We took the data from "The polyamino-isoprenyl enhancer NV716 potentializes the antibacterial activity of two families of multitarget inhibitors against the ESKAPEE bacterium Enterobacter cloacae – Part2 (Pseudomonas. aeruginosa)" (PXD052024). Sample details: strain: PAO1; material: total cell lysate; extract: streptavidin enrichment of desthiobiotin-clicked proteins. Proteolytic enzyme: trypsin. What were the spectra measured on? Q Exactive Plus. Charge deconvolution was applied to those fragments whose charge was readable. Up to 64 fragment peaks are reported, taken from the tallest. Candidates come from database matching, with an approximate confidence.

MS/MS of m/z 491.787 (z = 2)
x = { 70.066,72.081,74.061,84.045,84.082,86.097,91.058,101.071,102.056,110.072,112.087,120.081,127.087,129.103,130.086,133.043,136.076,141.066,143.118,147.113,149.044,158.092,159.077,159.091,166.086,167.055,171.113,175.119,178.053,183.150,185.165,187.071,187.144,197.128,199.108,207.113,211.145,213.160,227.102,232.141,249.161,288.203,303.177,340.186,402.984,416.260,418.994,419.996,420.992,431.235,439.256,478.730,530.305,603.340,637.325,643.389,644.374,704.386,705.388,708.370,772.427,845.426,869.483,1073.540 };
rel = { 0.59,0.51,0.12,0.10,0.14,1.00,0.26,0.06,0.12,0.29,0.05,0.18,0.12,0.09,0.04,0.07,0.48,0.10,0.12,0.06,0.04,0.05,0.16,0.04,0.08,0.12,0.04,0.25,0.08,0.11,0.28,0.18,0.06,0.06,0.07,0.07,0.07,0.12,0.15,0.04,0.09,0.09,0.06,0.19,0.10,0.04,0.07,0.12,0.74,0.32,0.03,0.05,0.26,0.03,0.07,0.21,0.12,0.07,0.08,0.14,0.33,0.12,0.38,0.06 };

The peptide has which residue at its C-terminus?
R, that is, arginine.

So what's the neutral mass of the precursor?
Subtract 1.00728 from the m/z and multiply the result by 2: 981.559 Da.

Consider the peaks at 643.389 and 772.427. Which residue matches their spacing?
The spacing comes out at 129.038. That corresponds to glutamate (E), residue mass 129.043.

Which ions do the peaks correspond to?
| m/z | ion |
|---|---|
| 70.066 | immonium P |
| 72.081 | immonium V |
| 84.045 | immonium E-H2O |
| 86.097 | immonium L/I |
| 102.056 | immonium E |
| 112.087 | immonium R-NH3 |
| 158.092 | y1-NH3 |
| 175.119 | y1 |
| 183.150 | a2 |
| 185.165 | LV-CO internal |
| 199.108 | PE-CO internal |
| 211.145 | b2 |
| 213.160 | LV internal |
| 227.102 | PE internal |
| 232.141 | y2 |
| 303.177 | y3 |
| 340.186 | b3 |
| 431.235 | y5 |
| 439.256 | PELV internal |
| 530.305 | y6 |
| 643.389 | y7 |
| 772.427 | y8 |
| 869.483 | y9 |

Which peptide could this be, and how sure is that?
1. LPELVGAAGR, confident, 99%

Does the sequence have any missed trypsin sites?
There are none.

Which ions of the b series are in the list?
b2 and b3.